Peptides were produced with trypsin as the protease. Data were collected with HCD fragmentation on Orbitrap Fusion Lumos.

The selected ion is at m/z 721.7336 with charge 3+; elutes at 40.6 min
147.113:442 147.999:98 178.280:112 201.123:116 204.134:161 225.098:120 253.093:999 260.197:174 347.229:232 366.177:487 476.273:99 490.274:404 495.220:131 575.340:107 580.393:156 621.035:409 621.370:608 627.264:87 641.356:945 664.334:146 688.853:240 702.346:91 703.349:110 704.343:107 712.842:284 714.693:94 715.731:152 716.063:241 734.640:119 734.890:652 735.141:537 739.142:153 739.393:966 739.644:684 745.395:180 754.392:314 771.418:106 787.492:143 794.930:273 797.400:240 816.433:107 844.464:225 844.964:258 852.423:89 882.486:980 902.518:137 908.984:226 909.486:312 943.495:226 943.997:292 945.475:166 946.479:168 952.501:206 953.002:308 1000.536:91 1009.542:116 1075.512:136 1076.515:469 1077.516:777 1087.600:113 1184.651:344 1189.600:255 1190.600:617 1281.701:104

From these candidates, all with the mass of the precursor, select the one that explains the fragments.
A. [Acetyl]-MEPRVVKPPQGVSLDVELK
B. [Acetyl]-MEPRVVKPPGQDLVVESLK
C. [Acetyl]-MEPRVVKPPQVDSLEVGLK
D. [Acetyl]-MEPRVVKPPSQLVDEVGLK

B, namely [Acetyl]-MEPRVVKPPGQDLVVESLK.

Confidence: secure
Fragment assignments: 147.11 [y(1)]; 260.20 [y(2)]; 347.23 [y(3)]; 476.27 [y(4)]; 490.27 [b(8)++]; 495.22 [internal-PPGQD]; 575.34 [y(5)]; 580.39 [internal-PRVVK]; 621.04 [y(17)+++]; 621.37 [y(17)+++ 13C]; 641.36 [y(12)++]; 688.85 [b(12)++]; 715.73 [p-H2O+++]; 716.06 [p-NH3+++]; 745.40 [b(13)++]; 754.39 [b(6)]; 787.49 [y(7)]; 794.93 [b(14)++]; 844.46 [b(15)++]; 844.96 [b(15)++ 13C]; 882.49 [b(7)]; 902.52 [y(8)]; 908.98 [b(16)++]; 909.49 [b(16)++ 13C]; 943.50 [b(17)-H2O++]; 944.00 [b(17)-NH3++]; 952.50 [b(17)++]; 953.00 [b(17)++ 13C]; 1000.54 [b(18)-NH3++]; 1087.60 [y(10)]; 1184.65 [y(11)]; 1281.70 [y(12)]